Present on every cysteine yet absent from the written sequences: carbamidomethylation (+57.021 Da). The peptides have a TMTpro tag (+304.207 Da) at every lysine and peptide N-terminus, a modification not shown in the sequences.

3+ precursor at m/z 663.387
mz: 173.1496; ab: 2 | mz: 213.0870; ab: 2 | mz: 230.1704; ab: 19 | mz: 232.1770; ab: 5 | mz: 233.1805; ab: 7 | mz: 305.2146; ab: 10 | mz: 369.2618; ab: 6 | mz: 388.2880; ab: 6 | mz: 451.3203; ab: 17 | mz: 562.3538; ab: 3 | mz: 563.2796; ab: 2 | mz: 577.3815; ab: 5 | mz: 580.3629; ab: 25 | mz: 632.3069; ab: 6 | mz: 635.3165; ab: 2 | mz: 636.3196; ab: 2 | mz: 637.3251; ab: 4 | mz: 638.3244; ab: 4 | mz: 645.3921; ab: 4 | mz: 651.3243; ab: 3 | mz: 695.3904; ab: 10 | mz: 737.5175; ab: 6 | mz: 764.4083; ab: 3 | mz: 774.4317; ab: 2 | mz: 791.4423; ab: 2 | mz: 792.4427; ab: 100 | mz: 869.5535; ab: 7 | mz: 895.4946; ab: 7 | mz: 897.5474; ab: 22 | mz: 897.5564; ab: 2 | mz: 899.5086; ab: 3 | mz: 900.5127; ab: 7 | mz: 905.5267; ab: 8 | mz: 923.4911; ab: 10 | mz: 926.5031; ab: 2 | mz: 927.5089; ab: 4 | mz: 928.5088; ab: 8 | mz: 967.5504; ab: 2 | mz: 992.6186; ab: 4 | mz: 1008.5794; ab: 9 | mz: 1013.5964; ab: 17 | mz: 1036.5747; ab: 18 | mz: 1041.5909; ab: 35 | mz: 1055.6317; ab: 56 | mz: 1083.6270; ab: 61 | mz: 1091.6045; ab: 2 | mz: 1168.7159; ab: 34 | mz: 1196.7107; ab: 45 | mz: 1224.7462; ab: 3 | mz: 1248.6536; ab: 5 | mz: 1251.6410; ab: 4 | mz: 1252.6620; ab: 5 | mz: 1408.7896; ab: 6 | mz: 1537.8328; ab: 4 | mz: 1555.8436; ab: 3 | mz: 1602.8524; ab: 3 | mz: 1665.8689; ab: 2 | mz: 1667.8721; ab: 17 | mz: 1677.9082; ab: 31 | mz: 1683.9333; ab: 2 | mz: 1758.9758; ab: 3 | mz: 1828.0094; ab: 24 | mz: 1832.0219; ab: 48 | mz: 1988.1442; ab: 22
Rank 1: KCWIPDEK - confident
Modified residues: only the fixed ones; Molecular formula: C72[13C]21H149N15[15N]6O23S; Calculated mass: 1987.1383 Da; Bonds covered: 7 of 7; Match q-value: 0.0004; Neutral mass: 1987.139 Da; Residues whose order the peaks leave open: none
Matched peaks:
y(1)	451.3203
y(2)	580.3629
y(3)	695.3904
y(4)	792.4427
y(5)	905.5267
y(6)	1091.6045
y(7)	1251.6410
b(1)	737.5175
b(1)²⁺	369.2618
b(2)	897.5474
b(3)	1083.6270
b(4)	1196.7107
b(6)	1408.7896
b(7)	1537.8328
y(2)-H2O	562.3538
y(4)-H2O	774.4317
a(2)	869.5535
a(3)	1055.6317
a(4)	1168.7159
p	1988.1442
internal-PD	213.0870
tag ion	305.2146

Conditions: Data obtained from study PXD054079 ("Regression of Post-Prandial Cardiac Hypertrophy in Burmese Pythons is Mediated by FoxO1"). The sample was taken from Python bivittatus. Sample details: material: heart ventricle tissue; mixed: pooled feeding timepoints (TMT multiplex). The protein sample was treated with trypsin for digestion. Instrument of acquisition: Q Exactive HF-X. Processing: isotope clusters collapsed and converted to charge 1; other peaks left as measured.